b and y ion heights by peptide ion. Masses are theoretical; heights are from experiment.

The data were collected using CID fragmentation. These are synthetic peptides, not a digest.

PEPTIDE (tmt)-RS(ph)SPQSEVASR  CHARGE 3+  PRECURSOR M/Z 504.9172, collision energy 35
167.098	1	y3(2+)
175.119	17	y1
193.639	27	b1(2+)
216.632	2	y4(2+)
262.151	22	y2
277.138	64	b2(2+)
320.654	21	b3(2+)
324.669	3	y6(2+)
333.188	31	y3
369.181	35	b4(2+)
386.271	7	b1
388.698	7	y7(2+)
432.257	61	y4
433.210	78	b5(2+)
437.225	85	y8(2+)
476.726	12	b6(2+)
480.741	46	y9(2+)
541.247	37	b7(2+)
553.270	4	b2
561.299	31	y5
564.240	1	y10(2+)
590.782	39	b8(2+)
626.300	32	b9(2+)
640.302	12	b3
648.331	100	y6
669.816	10	b10(2+)
737.354	1	b4
776.390	20	y7
865.413	2	b5
873.442	77	y8
960.474	54	y9
1127.473	1	y10

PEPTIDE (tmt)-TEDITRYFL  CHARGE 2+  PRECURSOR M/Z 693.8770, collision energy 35
279.170	3	y2
331.218	4	b1
442.234	2	y3
460.260	10	b2
464.250	1	y7(2+)
473.264	26	b6(2+)
554.795	12	b7(2+)
575.287	100	b3
598.335	4	y4
628.330	40	b8(2+)
699.382	8	y5
789.419	7	b5
812.466	91	y6
927.493	17	y7
945.520	1	b6
1056.536	9	y8

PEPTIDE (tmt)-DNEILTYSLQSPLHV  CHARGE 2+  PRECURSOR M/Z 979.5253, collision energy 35
345.197	11	b1
368.229	1	y3
397.232	1	y7(2+)
459.240	3	b2
465.282	15	y4
522.280	3	y9(2+)
552.314	8	y5
588.283	42	b3
680.373	2	y6
701.367	80	b4
793.457	4	y7
814.451	100	b5
880.489	11	y8
915.498	16	b6
920.986	52	b14(2+)
1043.552	6	y9
1078.562	13	b7
1144.600	9	y10
1165.594	14	b8
1257.684	9	y11
1278.678	7	b9
1370.768	5	y12
1406.736	25	b10
1493.769	22	b11
1499.810	1	y13
1613.853	2	y14
1703.905	15	b13

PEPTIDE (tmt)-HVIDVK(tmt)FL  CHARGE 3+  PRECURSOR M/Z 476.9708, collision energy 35
279.170	53	y2
290.194	24	b3(2+)
347.708	41	b4(2+)
367.229	12	b1
368.252	12	y4(2+)
397.242	12	b5(2+)
425.765	12	y5(2+)
466.298	29	b2
575.871	100	b6(2+)
579.382	18	b3
636.428	41	y3
649.405	24	b7(2+)
694.409	18	b4
735.497	6	y4
850.524	24	y5

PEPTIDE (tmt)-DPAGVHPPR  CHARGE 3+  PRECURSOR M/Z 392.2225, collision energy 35
136.589	1	y2(2+)
175.119	25	y1
185.116	5	y3(2+)
253.645	29	y4(2+)
272.172	5	y2
303.180	4	y5(2+)
331.690	8	y6(2+)
345.197	36	b1
367.209	10	y7(2+)
369.224	100	y3
403.722	23	b6(2+)
415.735	55	y8(2+)
442.250	3	b2
452.248	7	b7(2+)
500.774	12	b8(2+)
506.283	18	y4
513.287	5	b3
570.308	18	b4
605.352	1	y5
662.373	2	y6
669.377	48	b5

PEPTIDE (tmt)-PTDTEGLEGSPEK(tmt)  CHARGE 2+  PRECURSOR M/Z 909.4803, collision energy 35
376.276	32	y1
428.271	6	b2
505.318	3	y2
543.298	100	b3
602.371	55	y3
644.345	9	b4
689.403	14	y4
746.425	58	y5
773.388	36	b5
830.409	23	b6
875.467	22	y6
943.493	17	b7
988.551	7	y7
1045.573	46	y8
1072.536	42	b8
1129.557	12	b9
1174.615	7	y9
1216.589	24	b10
1275.663	69	y10
1313.642	4	b11
1390.690	6	y11
1442.685	18	b12
1491.738	3	y12

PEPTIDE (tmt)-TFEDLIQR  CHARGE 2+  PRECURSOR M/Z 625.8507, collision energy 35
303.178	4	y2
331.218	5	b1
416.262	2	y3
478.286	5	b2
529.346	100	y4
607.329	14	b3
644.373	10	y5
722.356	100	b4
773.415	4	y6
835.440	23	b5
920.484	14	y7
948.524	22	b6
1076.583	15	b7

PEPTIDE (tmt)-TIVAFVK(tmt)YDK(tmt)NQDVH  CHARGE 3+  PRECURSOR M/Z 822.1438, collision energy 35
331.218	4	b1
444.302	12	b2
543.370	15	b3
609.405	19	b7(2+)
614.407	12	b4
690.936	12	b8(2+)
748.450	100	b9(2+)
761.476	15	b5
802.943	12	y9(2+)
852.478	4	y10(2+)
860.544	4	b6
926.012	8	y11(2+)
927.079	12	b10(2+)
961.530	15	y12(2+)
969.531	38	y6
1011.065	4	y13(2+)
1067.607	15	y14(2+)
1105.643	65	b13(2+)
1155.177	77	b14(2+)
1247.622	4	y8

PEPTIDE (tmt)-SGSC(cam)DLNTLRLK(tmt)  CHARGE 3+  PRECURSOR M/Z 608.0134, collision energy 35
317.202	1	b1
376.276	9	y1
379.776	2	y4(2+)
430.300	3	y5(2+)
461.256	1	b3
487.321	1	y6(2+)
489.360	9	y2
543.863	100	y7(2+)
601.377	1	y8(2+)
621.286	1	b4
667.340	7	b10(2+)
723.882	2	b11(2+)
724.908	2	y10(2+)
736.313	38	b5
753.419	6	y11(2+)
849.397	3	b6
963.440	2	b7
1064.488	1	b8

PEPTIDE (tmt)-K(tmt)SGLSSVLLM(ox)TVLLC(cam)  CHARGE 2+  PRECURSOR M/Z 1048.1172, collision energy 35
559.353	3	b7(2+)
587.428	1	b1
615.895	8	b8(2+)
672.437	11	b9(2+)
745.954	10	b10(2+)
796.478	26	b11(2+)
844.566	2	b4
846.013	44	b12(2+)
902.555	100	b13(2+)
931.598	2	b5
959.097	37	b14(2+)
1018.630	2	b6
1117.698	6	b7
1230.782	7	b8
1343.866	7	b9
1490.902	2	b10
1691.018	1	b12

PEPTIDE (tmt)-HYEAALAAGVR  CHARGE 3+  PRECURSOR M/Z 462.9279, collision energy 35
175.119	1	y1
265.650	1	b2(2+)
274.187	2	y2
293.687	5	y6(2+)
329.206	1	y7(2+)
330.171	16	b3(2+)
331.209	22	y3
364.724	3	y8(2+)
365.690	53	b4(2+)
367.229	7	b1
401.208	100	b5(2+)
402.246	48	y4
473.283	46	y5
493.269	48	b7(2+)
510.777	1	y10(2+)
528.787	17	b8(2+)
530.292	4	b2
557.298	4	b9(2+)
586.367	19	y6
657.404	8	y7
659.335	4	b3
728.441	7	y8
730.372	4	b4
801.409	19	b5